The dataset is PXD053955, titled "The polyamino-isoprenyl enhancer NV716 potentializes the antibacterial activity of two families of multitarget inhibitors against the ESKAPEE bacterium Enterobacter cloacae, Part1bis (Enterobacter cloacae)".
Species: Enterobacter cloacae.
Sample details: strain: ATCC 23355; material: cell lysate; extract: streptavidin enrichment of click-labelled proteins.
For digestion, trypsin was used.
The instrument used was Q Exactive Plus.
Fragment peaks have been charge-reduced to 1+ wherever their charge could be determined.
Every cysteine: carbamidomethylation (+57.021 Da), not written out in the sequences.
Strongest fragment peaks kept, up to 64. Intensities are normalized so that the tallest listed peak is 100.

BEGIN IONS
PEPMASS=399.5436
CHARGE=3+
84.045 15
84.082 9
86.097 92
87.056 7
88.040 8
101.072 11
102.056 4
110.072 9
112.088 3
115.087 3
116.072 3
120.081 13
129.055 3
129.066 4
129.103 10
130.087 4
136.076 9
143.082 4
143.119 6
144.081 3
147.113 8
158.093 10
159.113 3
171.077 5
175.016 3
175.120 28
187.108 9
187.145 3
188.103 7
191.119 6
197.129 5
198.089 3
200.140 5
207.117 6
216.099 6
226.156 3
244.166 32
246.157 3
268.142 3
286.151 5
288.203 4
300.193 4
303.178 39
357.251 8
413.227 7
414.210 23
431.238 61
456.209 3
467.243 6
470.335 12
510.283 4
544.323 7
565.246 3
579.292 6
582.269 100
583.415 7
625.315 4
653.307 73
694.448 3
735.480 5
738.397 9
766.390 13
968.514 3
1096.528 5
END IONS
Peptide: RFYDALQGAR - 99%
Precursor mass error: -0.7 ppm; Share of listed intensity explained: 70%; Backbone bonds with an ion: 7 of 9; Neutral mass: 1195.609 Da; Order taken from the database: R1-Y3
Peaks accounted for: 582.27 (b4), 86.10 (immonium L/I), 653.31 (b5), 431.24 (y4), 303.18 (y3), 175.12 (y1), 414.21 (y4-17), 84.05 (immonium Q-17), 120.08 (immonium F), 766.39 (b6), 101.07 (immonium Q), 158.09 (y1-17), 136.08 (immonium Y), 738.40 (a6), 88.04 (immonium D), 413.23 (y4-18), 544.32 (y5), 467.24 (b3), 286.15 (y3-17), 625.32 (a5), 129.07 (GA internal), 144.08 (b2-17^2), 112.09 (immonium R-17), 565.25 (b4-17), 246.16 (y2)